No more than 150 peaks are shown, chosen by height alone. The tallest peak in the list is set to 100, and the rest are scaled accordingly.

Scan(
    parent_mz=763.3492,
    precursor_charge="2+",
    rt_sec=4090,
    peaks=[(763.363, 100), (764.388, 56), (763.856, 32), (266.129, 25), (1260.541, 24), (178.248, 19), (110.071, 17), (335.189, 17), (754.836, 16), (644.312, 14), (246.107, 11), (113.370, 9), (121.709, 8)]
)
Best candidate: HQSNFVEFSDSTK
Confidence in the match: 0.60
Ions assigned: imm H = 110.071 | b2 = 266.129 | y3 = 335.189 | precursor-NH3++ = 754.836 | b11-H2O = 1260.541

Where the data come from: Sample conditions: organism: Saccharomyces cerevisiae. For digestion, trypsin was used. The peptide ions were fragmented by HCD.